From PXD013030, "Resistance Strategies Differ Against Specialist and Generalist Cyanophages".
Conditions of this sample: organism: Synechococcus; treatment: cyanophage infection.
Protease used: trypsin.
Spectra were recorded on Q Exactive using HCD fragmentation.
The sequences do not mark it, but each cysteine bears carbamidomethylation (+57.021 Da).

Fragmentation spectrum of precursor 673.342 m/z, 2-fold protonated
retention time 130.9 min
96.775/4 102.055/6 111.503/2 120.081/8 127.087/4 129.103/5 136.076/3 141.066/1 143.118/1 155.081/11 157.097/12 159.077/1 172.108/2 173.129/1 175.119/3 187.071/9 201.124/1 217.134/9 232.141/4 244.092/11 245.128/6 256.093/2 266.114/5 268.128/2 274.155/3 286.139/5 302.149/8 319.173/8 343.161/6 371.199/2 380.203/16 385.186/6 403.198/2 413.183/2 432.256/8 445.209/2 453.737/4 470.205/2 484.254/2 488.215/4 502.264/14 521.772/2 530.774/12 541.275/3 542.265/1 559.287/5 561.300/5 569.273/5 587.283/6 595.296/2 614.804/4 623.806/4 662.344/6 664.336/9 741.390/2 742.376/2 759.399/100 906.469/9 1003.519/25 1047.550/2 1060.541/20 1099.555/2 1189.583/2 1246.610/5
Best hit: VGEGPFPTELSGR
How sure: 99%
Bonds covered: 12 of 12
Observed mass: 1344.669 Da
Residues the ladder does not order: none
Annotated peaks: imm. E at 102.055; imm. F at 120.081; int(GP-CO) at 127.087; a2 at 129.103; int(GP) at 155.081; b2 at 157.097; int(GE-CO) at 159.077; int(LS-CO) at 173.129; y1 at 175.119; int(GE) at 187.071; int(LS) at 201.124; int(PF-CO) at 217.134; y2 at 232.141; int(GEG) at 244.092; int(PF) at 245.128; b3-H2O at 268.128; b3 at 286.139; y3-NH3 at 302.149; y3 at 319.173; b4 at 343.161; y7-H2O^2 at 371.199; y7^2 at 380.203; y4 at 432.256; y8^2 at 453.737; y9^2 at 502.264; y10-H2O^2 at 521.772; y10^2 at 530.774; a6 at 559.287; y5 at 561.300; b6-H2O at 569.273; b6 at 587.283; y11^2 at 595.296; y12-H2O^2 at 614.804; y12^2 at 623.806; y6 at 662.344; p-H2O^2 at 664.336; y7-H2O at 741.390; y7-NH3 at 742.376; y7 at 759.399; y8 at 906.469; y9 at 1003.519; y10 at 1060.541; y11 at 1189.583; y12 at 1246.610